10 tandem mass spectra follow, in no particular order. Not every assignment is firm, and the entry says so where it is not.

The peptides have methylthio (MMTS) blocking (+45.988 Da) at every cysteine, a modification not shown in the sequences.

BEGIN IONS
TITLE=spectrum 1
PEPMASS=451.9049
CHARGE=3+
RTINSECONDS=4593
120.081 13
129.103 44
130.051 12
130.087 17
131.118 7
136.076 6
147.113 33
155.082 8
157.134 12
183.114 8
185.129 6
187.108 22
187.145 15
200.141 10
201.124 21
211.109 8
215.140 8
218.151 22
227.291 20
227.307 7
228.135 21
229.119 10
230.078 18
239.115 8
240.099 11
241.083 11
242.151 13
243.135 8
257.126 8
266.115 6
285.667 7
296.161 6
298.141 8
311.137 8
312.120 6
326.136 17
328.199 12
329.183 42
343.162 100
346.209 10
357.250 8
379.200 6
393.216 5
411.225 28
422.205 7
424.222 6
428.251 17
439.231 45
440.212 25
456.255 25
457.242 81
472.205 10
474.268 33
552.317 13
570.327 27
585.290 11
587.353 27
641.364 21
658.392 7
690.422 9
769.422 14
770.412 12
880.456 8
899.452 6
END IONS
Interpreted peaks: y1 147.11, y2 218.15, y3 346.21, y4 474.27, y5 587.35, y6 658.39, y7 769.42, b2 228.14, b3 343.16, b5 585.29, y1-H2O 129.10, y1-NH3 130.09, y2-NH3 201.12, y3-H2O 328.20, y3-NH3 329.18, y4-H2O 456.26, y4-NH3 457.24, y5-NH3 570.33, y5-NH3 2+ 285.67, y6-NH3 641.36, b2-NH3 211.11, b3-NH3 326.14, a2 200.14, internal AL-CO 157.13, internal AL 185.13, internal LE-CO 215.14, internal DL 229.12, internal ND 230.08, internal EE[Dehydrated] 241.08, internal LQ 242.15, internal LE 243.14, internal QQ 257.13, internal E[Dehydrated]AL 296.16, internal EE[Dehydrated]A 312.12, internal E[Dehydrated]ALQ 424.22, internal NDLE 472.21
Best hit: LNDLEE[Dehydrated]ALQQAK, probability 80%; else LNDLE[Dehydrated]EALQQAK, probability 5%
The doubt is over which residue is modified.
Observed mass: 1352.693 Da

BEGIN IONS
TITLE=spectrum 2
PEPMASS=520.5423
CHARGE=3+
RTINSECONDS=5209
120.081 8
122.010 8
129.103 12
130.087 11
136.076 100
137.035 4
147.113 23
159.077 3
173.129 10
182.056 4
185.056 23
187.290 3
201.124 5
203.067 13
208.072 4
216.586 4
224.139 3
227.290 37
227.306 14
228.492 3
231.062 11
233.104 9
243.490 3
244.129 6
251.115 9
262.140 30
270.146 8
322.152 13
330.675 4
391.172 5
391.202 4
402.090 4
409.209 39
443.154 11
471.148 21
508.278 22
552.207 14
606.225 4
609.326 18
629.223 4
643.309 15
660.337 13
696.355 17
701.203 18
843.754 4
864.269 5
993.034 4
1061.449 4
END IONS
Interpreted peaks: y1 147.11, y2 262.14, y3 409.21, y4 508.28, y5 609.33, y6 696.36, b2 231.06, b5 552.21, b6 701.20, b7 864.27, y1-H2O 129.10, y1-NH3 130.09, y2-H2O 244.13, y3-H2O 391.20, y9-H2O 1061.45, a2 203.07, internal TV-CO 173.13, internal TV 201.12, internal PH[Oxidation] 251.12, internal PH[Oxidation]A 322.15, internal PH[Oxidation]AC 471.15, Imm-F 120.08, Imm-Y 136.08
Best hit: DDPH[Oxidation]ACYSTVFDK, probability 65%; else DDP[Oxidation]HACYSTVFDK, probability 10%; else something else, probability 25%
The doubt is over which residue is modified.
Observed mass: 1558.605 Da

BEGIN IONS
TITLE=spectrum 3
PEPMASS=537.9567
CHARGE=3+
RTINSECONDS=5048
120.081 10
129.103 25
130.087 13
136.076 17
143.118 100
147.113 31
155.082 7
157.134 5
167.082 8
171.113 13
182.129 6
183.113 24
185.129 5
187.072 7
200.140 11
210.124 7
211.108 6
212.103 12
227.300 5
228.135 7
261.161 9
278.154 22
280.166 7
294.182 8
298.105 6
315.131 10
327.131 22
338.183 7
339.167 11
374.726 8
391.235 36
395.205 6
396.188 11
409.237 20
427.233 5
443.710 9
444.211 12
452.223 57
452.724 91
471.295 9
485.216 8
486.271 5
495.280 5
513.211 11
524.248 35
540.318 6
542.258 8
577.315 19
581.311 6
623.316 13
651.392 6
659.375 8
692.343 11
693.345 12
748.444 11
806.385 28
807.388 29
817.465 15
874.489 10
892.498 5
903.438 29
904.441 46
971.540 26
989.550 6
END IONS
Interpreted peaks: nothing assigned
Best hit: unassigned
Observed mass: 1610.848 Da

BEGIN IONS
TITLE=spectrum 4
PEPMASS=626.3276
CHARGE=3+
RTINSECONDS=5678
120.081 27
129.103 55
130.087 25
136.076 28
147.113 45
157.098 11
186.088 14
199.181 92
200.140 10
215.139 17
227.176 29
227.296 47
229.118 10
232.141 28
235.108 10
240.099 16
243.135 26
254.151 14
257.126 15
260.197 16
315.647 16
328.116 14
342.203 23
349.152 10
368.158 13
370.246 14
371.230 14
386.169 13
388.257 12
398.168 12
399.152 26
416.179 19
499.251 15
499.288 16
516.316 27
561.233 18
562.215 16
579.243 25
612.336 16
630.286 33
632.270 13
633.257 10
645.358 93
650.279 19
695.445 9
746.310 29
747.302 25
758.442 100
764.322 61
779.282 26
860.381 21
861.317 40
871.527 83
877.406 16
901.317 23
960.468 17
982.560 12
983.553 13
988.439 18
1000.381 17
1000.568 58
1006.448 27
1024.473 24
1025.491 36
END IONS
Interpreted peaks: y1 147.11, y2 260.20, y3 388.26, y4 516.32, y5 645.36, y6 758.44, y7 871.53, y8 1000.57, b4 416.18, b5 579.24, b6 650.28, b7 764.32, b8 877.41, b9 1006.45, y1-H2O 129.10, y1-NH3 130.09, y3-H2O 370.25, y3-NH3 371.23, y4-NH3 499.29, y8-H2O 982.56, b3-NH3 328.12, b4-H2O 398.17, b4-NH3 399.15, b5-H2O 561.23, b5-NH3 562.22, b6-H2O 632.27, b6-NH3 633.26, b7-H2O 746.31, b7-NH3 747.30, b8-NH3 860.38, b9-H2O 988.44, internal AN 186.09, internal LL-CO 199.18, internal IE-CO 215.14, internal LL 227.18, internal AY 235.11, internal IE 243.14, internal QQ 257.13, internal YAN 349.15, internal Q[Deamidated]QQ 386.17, internal LQ[Deamidated]QQ 499.25, Imm-Y 136.08
Best hit: QSEAYANIELLQ[Deamidated]QQIK, probability 98%
Bond coverage: 12 of 15; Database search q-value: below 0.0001; Observed mass: 1875.961 Da; Residues whose order the peaks leave open: Q1-A4

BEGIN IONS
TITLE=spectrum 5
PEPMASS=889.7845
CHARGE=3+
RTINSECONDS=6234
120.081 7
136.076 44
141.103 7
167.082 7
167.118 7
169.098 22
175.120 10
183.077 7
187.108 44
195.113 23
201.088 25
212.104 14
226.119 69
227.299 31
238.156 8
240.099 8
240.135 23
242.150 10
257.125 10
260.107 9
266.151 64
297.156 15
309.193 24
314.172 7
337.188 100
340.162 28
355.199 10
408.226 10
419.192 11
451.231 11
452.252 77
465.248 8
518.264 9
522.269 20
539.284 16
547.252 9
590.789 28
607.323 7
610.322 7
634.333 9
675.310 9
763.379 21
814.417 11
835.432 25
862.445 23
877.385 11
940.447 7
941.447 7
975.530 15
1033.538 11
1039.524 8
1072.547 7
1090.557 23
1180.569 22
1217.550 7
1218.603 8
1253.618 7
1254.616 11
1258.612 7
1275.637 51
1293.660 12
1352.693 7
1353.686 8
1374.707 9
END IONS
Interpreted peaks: y1 175.12, y4 634.33, y5 763.38, y6 862.45, y7 975.53, y8 1090.56, y10 1275.64, y11 1374.71, b2 242.15, b5 607.32, b9 1033.54, b10 1180.57, b10 2+ 590.79, b11 1293.66, y8-H2O 1072.55, y10-NH3 1258.61, b4-H2O 452.25
Best hit: LQVEHPVTEM[Oxidation]IVGQDLVEW[Dioxidation]QIR, probability 85%; else something else, probability 15%
Bond coverage: 12 of 21; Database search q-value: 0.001; Observed mass: 2666.332 Da; Residues whose order the peaks leave open: L1-Q2, V3-H5, P6-E9, G13-Q14, W19-I21

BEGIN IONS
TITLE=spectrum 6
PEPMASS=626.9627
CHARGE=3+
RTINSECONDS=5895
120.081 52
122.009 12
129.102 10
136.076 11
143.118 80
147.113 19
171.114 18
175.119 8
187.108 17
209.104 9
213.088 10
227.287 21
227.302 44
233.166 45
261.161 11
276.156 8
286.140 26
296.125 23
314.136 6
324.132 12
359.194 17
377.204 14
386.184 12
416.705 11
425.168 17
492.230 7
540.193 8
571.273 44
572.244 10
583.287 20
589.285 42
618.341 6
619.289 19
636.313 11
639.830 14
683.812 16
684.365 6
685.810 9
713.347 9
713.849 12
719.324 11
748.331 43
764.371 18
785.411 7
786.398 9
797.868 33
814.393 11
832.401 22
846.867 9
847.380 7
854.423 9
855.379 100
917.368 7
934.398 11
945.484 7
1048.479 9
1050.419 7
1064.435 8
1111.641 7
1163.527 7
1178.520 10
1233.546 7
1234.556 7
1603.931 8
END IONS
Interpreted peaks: nothing assigned
Best hit: none found
Observed mass: 1877.866 Da

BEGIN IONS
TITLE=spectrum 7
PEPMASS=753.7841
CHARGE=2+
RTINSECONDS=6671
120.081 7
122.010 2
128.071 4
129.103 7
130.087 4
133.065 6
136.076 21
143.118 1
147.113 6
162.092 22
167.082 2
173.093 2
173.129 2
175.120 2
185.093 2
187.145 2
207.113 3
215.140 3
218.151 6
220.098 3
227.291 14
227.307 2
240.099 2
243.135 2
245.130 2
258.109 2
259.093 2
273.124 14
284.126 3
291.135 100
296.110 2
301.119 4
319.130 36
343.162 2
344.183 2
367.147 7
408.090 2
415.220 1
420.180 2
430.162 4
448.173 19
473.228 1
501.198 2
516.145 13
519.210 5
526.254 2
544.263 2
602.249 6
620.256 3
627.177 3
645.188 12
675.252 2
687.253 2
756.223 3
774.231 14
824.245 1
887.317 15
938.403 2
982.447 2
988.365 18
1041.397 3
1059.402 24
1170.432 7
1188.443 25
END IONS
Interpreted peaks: y1 147.11, y2 218.15, y3 367.15, y4 516.15, y5 645.19, y6 774.23, y7 887.32, y8 988.37, y9 1059.40, y10 1188.44, b2 319.13, b3 448.17, b4 519.21, b5 620.26, y1-H2O 129.10, y1-NH3 130.09, y5-H2O 627.18, y6-H2O 756.22, y9-H2O 1041.40, y10-H2O 1170.43, b2-H2O 301.12, b3-H2O 430.16, b4-H2O 501.20, b5-H2O 602.25, a1 128.07, a2 291.14, a3 420.18, internal AT 173.09, internal TL-CO 187.15, internal TL 215.14, internal LE 243.14, internal EE 259.09, internal TLE 344.18, internal EEC 408.09, internal EATL 415.22, internal TLEE 473.23, Imm-Y 136.08
Best hit: [Delta:H(2)C(2)]-EYEATLEECCAK, probability 85%; else something else, probability 15%
Bond coverage: 10 of 11; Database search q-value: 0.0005; Observed mass: 1505.554 Da; Residues whose order the peaks leave open: E1-Y2

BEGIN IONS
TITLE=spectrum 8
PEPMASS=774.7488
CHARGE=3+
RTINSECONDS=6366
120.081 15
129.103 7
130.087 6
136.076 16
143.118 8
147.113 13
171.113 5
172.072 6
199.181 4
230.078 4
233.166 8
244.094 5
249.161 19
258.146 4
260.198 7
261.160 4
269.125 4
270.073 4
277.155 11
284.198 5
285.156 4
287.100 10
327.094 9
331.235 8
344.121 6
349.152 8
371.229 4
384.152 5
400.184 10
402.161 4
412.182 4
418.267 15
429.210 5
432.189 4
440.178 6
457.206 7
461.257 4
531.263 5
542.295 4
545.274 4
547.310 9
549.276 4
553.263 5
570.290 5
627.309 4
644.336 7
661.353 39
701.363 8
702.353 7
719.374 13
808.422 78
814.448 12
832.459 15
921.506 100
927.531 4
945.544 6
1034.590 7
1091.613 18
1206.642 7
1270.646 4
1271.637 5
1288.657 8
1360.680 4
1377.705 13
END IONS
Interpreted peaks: y1 147.11, y2 260.20, y3 331.24, y4 418.27, y5 547.31, y6 661.35, y7 808.42, y8 921.51, y8 2+ 461.26, y9 1034.59, y10 1091.61, y11 1206.64, y13 1377.71, b2 277.16, b7 719.37, b8 832.46, b9 945.54, b13 1288.66, y1-H2O 129.10, y1-NH3 130.09, y13-NH3 1360.68, b5-H2O 545.27, b6-H2O 644.34, b7-H2O 701.36, b7-NH3 702.35, b8-H2O 814.45, b9-H2O 927.53, b13-H2O 1270.65, b13-NH3 1271.64, a2 249.16, internal GI-CO 143.12, internal GI 171.11, internal GN 172.07, internal NN[Deamidated] 230.08, internal LF-CO 233.17, internal NE 244.09, internal TVG 258.15, internal LF 261.16, internal GII 284.20, internal IGN 285.16, internal GNN[Deamidated] 287.10, internal GNN[Deamidated]G 344.12, internal YGQ 349.15, internal TVGI 371.23, internal IGNN[Deamidated] 400.18, internal NESA 402.16, Imm-F 120.08, Imm-Y 136.08
Best hit: IYGQTVGIIGNN[Deamidated]GILFNESALK, probability 98%
Bond coverage: 15 of 21; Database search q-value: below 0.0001; Observed mass: 2321.225 Da; Residues whose order the peaks leave open: I1-Y2, G3-G7, G10-N11

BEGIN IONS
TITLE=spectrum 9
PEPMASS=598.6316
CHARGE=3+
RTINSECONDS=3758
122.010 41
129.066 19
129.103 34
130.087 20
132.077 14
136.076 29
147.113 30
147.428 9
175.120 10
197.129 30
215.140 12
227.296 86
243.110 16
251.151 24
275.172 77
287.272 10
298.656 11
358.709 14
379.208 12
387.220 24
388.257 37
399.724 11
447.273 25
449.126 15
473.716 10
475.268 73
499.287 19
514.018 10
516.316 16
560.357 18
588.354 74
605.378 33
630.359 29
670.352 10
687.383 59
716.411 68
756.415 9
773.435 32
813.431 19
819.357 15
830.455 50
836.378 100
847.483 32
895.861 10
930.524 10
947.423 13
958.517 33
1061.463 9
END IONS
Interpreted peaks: y1 147.11, y3 275.17, y4 388.26, y5 516.32, y6 630.36, y7 687.38, y8 836.38, b4 475.27, b5 588.35, b6 716.41, b6 2+ 358.71, b7 773.44, b7 2+ 387.22, b8 830.46, b9 958.52, y1-H2O 129.10, y1-NH3 130.09, y5-NH3 499.29, y7-NH3 670.35, y8-NH3 819.36, y11-NH3 1061.46, b8-NH3 813.43, a2 197.13, a4 447.27, a5 560.36, a9 930.52, internal GA 129.07, internal NQ 243.11, internal LH 251.15, internal HIQ 379.21, internal QCGN 449.13
Best hit: [Glu->pyro-Glu]-EILHIQGGQCGNQIGAK, probability 70%; else something else, probability 30%
Observed mass: 1792.873 Da

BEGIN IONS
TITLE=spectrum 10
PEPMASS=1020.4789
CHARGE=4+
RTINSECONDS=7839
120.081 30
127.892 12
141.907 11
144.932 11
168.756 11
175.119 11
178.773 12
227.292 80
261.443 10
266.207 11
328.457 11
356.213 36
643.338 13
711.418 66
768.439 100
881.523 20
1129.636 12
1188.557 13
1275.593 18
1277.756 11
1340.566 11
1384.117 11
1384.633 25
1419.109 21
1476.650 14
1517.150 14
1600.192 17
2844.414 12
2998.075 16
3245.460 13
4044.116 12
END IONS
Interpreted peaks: y1 175.12, y7 711.42, y7 2+ 356.21, y8 768.44, y9 881.52, y11 1129.64, y22 2+ 1188.56, y24 2+ 1275.59, b27 2+ 1419.11, b29-H2O 2+ 1517.15, Imm-F 120.08
Best hit: TGAQAIHPGYGFLSESSDFAQLCEDSGLTFIGPPASAIR with a sodium ion in place of a proton (+21.982 Da) (unlocalised), probability 40%; else something else, probability 60%
Observed mass: 4077.886 Da

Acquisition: Derived from Arabidopsis thaliana. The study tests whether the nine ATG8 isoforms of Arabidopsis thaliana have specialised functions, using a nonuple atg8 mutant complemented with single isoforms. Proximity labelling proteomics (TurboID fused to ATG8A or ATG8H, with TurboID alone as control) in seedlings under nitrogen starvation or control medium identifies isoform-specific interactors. Experimental condition: strain: Col-0; material: seedlings, 7-day-old; extract: streptavidin pull-down of biotinylated proteins, on-bead trypsin digest. Digestion: trypsin. Precursors were fragmented using HCD; instrument: Orbitrap Exploris 480.